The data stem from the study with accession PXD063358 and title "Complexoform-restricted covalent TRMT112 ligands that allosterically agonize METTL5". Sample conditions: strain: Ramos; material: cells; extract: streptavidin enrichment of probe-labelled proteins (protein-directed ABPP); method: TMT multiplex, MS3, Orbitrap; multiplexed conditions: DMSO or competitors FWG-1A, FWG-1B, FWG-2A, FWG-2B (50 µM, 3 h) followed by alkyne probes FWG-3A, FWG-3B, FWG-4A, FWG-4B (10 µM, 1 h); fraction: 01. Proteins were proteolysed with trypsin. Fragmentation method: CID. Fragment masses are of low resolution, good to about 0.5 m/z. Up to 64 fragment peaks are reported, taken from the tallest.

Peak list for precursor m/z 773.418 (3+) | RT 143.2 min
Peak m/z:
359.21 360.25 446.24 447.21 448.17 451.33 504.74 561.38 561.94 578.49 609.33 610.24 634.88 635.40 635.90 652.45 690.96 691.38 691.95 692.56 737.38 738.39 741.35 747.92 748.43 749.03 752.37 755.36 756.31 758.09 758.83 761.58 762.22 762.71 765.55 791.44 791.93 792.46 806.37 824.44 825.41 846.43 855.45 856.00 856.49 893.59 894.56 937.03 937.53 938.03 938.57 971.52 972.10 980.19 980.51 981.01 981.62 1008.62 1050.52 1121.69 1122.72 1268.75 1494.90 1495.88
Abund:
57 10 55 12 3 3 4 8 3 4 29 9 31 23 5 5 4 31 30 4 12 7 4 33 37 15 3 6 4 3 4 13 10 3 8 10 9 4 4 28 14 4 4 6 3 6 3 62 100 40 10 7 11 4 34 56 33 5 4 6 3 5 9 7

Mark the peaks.
y3: 359.21
y3+i: 360.25
y4: 446.24
y4+i: 447.21
y5: 609.33
y5+i: 610.24
b8^2: 634.88
b3: 652.45
b9^2: 691.38
y6: 737.38
y6+i: 738.39
b10^2: 747.92
b4: 765.55
b11^2: 791.44
y7-H2O: 806.37
y7: 824.44
y7+i: 825.41
b12^2: 855.45
b5: 893.59
b5+i: 894.56
b13^2: 937.03
y8: 937.53
b14-H2O^2: 971.52
b14^2: 981.01
b6: 1008.62
y9: 1050.52
b7: 1121.69
b7+i: 1122.72
b8: 1268.75
b10: 1494.90
b10+i: 1495.88

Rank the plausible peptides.
#1 [+304.2071]-YLALQDLM[+15.9949]LLSQYSPSR, probability 0.99